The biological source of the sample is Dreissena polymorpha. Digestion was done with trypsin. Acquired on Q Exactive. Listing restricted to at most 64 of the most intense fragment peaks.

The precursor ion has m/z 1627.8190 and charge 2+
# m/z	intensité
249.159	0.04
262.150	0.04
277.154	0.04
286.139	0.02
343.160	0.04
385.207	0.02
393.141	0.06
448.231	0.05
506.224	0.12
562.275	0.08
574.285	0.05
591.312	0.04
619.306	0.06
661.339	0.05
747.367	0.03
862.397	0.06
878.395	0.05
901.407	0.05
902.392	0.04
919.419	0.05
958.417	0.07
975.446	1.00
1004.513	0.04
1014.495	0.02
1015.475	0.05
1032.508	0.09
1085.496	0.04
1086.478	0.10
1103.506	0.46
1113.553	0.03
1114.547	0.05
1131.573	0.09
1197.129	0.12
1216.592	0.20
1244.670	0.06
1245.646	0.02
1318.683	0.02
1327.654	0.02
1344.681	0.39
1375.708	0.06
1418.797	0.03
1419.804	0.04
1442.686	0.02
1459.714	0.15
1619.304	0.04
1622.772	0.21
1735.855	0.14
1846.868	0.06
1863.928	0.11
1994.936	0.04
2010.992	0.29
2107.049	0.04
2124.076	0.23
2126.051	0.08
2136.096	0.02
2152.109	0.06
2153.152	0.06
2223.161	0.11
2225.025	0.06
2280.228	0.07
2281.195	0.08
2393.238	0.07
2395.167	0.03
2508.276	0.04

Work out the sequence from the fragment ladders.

Since the precursor at m/z 1627.8190 has charge 2+, its neutral mass is 3253.623 Da.

y series | from C-terminus | start H2O + H+ (19.018):
y2 262.150: +243.132 = a gap that may be D + K, or R + S (this step gives no order)
y3 448.231: +186.081 = W
y4 562.275: +114.044 = N
y5 661.339: +99.064 = V
y7 878.395: +217.056 = a gap that may be C(+57.02) + G (this step gives no order)
y8 975.446: +97.051 = P
y9 1103.506: +128.060 = Q
y10 1216.592: +113.086 = L/I
y11 1344.681: +128.089 = K
y12 1459.714: +115.033 = D
y13 1622.772: +163.058 = Y
y14 1735.855: +113.083 = L/I
y15 1863.928: +128.073 = Q
y16 2010.992: +147.064 = F
y17 2124.076: +113.084 = L/I
y18 2223.161: +99.085 = V
y(n) 2508.276: +285.115 = a gap, not read here
How far from the last y ion to MH+? 746.35 = a gap, not read here

b-ion ladder, read starting at the N-terminus, from a single proton (1.007):
b2 277.154: +276.147 = a gap that may be L/I + Y (this step gives no order)
b4 506.224: +229.070 = a gap that may be D + N (this step gives no order)
b5 619.306: +113.082 = L/I
b6 747.367: +128.061 = Q
b7 862.397: +115.030 = D
b8 919.419: +57.022 = G
b9 1032.508: +113.089 = L/I
b10 1131.573: +99.065 = V
b11 1244.670: +113.097 = L/I
b(n) 2280.228: +1035.558 = a gap, not read here

That gives (276.147 Da)(229.070 Da)LQDGLVLFQLYDKLQP(217.056 Da)VNW(243.132 Da); these steps do not settle the rest. L is written for L/I.

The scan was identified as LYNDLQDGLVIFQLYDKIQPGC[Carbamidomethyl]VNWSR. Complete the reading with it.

- LY: calculated 276.147, observed 276.147
- ND: calculated 229.070, observed 229.070
- GC[Carbamidomethyl]: calculated 217.052, observed 217.056
- SR: calculated 243.133, observed 243.132
Peptide mass: 3253.623 Da (calculated).

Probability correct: 0.99
Assigned peaks: y(2) at 262.15; y(3) at 448.23; y(4) at 562.28; y(5) at 661.34; y(7) at 878.40; y(8) at 975.45; y(9) at 1103.51; y(10) at 1216.59; y(11) at 1344.68; y(12) at 1459.71; y(13) at 1622.77; y(14) at 1735.86; y(15) at 1863.93; y(16) at 2010.99; y(17) at 2124.08; y(18) at 2223.16; y(20) at 2393.24; y(20)++ at 1197.13; y(21) at 2508.28; y(22)++ at 1318.68; b(2) at 277.15; b(4) at 506.22; b(5) at 619.31; b(6) at 747.37; b(7) at 862.40; b(8) at 919.42; b(9) at 1032.51; b(10) at 1131.57; b(11) at 1244.67; b(18) at 2152.11; b(19) at 2280.23; y(8)-NH3 at 958.42; y(9)-H2O at 1085.50; y(9)-NH3 at 1086.48; y(11)-NH3 at 1327.65; y(12)-NH3 at 1442.69; y(15)-NH3 at 1846.87; y(17)-NH3 at 2107.05; y(21)-H2O++ at 1245.65; b(8)-H2O at 901.41; b(8)-NH3 at 902.39; b(9)-H2O at 1014.50; b(9)-NH3 at 1015.48; b(10)-H2O at 1113.55; b(10)-NH3 at 1114.55; a(2) at 249.16; a(5) at 591.31; a(9) at 1004.51; prec-NH3++ at 1619.30; DGL internal at 286.14; NDL internal at 343.16; DGLV internal at 385.21; YND internal at 393.14